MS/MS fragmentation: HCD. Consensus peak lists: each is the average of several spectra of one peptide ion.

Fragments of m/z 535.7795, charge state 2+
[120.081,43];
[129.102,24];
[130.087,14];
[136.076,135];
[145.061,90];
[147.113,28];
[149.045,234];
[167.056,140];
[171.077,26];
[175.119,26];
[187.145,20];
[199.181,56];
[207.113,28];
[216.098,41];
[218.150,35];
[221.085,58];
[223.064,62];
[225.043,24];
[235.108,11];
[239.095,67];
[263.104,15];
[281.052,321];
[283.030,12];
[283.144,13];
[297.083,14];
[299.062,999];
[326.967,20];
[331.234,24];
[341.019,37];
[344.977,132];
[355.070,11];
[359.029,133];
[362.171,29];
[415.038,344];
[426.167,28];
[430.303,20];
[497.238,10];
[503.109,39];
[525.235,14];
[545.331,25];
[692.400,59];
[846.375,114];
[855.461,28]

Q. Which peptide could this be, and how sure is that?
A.
#1 SGAYFDVIAK | 0.99

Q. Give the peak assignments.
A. 136.076: imm(Y); 145.061: b2+; 692.400: y6+; 120.081: imm(F); 216.098: b3+; 218.150: y2+; 855.461: y7+; 147.113: y1+; 545.331: y5+; 129.102: y1-H2O+; 331.234: y3+; 430.303: y4+; 130.087: y1-NH3+

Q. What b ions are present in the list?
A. b2 and b3.

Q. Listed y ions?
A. y1, y2, y3, y4, y5, y6 and y7.